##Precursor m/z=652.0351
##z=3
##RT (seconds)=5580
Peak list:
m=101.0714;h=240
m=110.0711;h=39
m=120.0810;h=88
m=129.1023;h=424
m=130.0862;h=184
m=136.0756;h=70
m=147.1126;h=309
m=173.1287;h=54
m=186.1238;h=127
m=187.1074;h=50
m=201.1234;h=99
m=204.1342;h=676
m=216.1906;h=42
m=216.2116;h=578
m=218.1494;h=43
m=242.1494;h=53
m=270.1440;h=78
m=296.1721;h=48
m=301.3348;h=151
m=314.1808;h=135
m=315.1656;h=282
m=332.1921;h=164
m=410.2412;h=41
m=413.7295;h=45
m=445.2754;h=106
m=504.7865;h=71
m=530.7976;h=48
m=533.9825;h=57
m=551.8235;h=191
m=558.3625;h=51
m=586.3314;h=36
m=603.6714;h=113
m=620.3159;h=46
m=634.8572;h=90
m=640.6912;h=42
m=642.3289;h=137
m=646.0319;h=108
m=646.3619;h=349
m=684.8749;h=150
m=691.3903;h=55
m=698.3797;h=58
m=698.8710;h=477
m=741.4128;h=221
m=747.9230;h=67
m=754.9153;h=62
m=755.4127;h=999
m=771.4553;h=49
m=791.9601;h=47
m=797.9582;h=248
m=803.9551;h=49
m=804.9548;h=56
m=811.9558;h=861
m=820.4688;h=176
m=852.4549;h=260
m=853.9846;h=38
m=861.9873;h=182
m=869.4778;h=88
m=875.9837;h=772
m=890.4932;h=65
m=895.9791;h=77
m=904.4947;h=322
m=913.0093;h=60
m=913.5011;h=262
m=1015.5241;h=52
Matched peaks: 101.0714 -> a2 | 129.1023 -> y1-H2O | 130.0862 -> y1-NH3 | 147.1126 -> y1 | 186.1238 -> y2-H2O | 187.1074 -> y2-NH3 | 204.1342 -> y2 | 242.1494 -> int. LQ | 314.1808 -> y3-H2O | 315.1656 -> y3-NH3 | 332.1921 -> y3 | 445.2754 -> y4 | 504.7865 -> b9++ | 551.8235 -> y10++ | 558.3625 -> y5 | 642.3289 -> b12++ | 646.0319 -> precursor-H2O+++ | 646.3619 -> precursor-NH3+++ | 698.8710 -> b13++ | 755.4127 -> b14++ | 791.9601 -> y14-NH3++ | 811.9558 -> b15++ | 852.4549 -> b8 | 875.9837 -> b16++ | 895.9791 -> b17-NH3++ | 904.4947 -> b17++
Rank 1: GAPERILDRCATILLQGK (fairly high)
Formula: C84H148N26O25S; Bonds covered: 8 of 17; Source protein: Sodium/potassium-transporting ATPase subunit alpha-3 (Atp1a3, Q6PIC6); Residues: 499-516; Taxon: Mus musculus

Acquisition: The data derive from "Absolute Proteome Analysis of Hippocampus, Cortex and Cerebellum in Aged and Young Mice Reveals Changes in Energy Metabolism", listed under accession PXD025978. The sample is from Mus musculus. Sample conditions: strain: C57BL/10J; extract: SDS lysate, MED FASP LysC and trypsin digest. The digestion used trypsin. The mass spectrometer used was Q Exactive HF, with HCD as the fragmentation method.